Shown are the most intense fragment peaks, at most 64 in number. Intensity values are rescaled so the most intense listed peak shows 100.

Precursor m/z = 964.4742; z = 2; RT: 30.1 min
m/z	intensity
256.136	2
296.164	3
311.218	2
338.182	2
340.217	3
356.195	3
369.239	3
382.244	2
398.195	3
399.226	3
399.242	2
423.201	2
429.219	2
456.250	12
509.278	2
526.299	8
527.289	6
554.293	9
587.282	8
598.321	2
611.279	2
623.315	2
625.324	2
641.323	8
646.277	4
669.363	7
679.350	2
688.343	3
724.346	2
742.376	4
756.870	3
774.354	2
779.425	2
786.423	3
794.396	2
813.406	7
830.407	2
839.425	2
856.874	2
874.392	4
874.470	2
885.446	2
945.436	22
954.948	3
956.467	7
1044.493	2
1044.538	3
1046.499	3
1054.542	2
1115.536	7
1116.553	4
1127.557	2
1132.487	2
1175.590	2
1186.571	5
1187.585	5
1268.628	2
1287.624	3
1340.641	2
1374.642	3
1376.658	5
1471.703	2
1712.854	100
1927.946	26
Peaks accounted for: y4 = 456.250 | y5 +M = 587.282 | y8 +TEG = 874.392 | y9 +A = 945.436 | y10 +V = 1044.493 | y11 +A = 1115.536 | y12 +A = 1186.571 | y13 +T = 1287.624 | y14 +S = 1374.642 | y18 = 1712.854 | b6 = 554.293 | b7 +S = 641.323 | b8 +T = 742.376 | b9 +A = 813.406 | b12 +AVA = 1054.542 | b5-18 = 423.201 | b7-18 = 623.315 | a6 = 526.299 | precursor = 1927.946
Leading candidate: SQPAGLSTAAVATEGMPDPK
Match probability: 0.99
Chemical formula: C81H134N22O30S
Calculated monoisotopic mass: 1926.9357 Da
Precursor mass error: -1.0 ppm
Matched intensity: 65%
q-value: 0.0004
Precursor neutral mass: 1926.934 Da
Residues whose order the peaks leave open: S1-Q2, P3-L6, T13-G15, P17-K20

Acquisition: The sample comes from Chlamydomonas reinhardtii. Sample details: material: purified mitochondria; extract: immunoprecipitation eluate. Peptides were produced with trypsin as the protease. MS/MS acquired on Q Exactive.